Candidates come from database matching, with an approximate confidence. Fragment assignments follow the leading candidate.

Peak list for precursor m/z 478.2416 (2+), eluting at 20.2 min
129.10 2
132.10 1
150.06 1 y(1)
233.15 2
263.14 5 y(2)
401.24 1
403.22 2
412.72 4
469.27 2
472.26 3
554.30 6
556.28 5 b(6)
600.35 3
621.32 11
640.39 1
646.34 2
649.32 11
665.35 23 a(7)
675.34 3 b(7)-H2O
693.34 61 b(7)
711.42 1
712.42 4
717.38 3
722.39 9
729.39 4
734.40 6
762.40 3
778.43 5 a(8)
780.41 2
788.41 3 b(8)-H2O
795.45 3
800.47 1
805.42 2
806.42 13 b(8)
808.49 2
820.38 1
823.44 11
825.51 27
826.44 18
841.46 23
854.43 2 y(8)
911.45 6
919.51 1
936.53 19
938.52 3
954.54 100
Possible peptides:
* TPRSGGHLM, probability 98%
Modifications: none
Elemental formula: C39H66N14O12S
Monoisotopic mass: 954.4705 Da
Precursor error: -2.0 ppm
Explained intensity: 29%
Backbone bonds with an ion: 4 of 8
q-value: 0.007
From protein: Mediator of RNA polymerase II transcription subunit 1 (MED1, Q15648)
Protein positions: 212-220
Species: Homo sapiens
Neutral mass: 954.469 Da
Stretches of unproven order: P2-G6

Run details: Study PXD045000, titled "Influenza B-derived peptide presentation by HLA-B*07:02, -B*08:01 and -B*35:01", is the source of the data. Sample from Homo sapiens. The samples were not digested with a protease. The measurements were made on Q Exactive.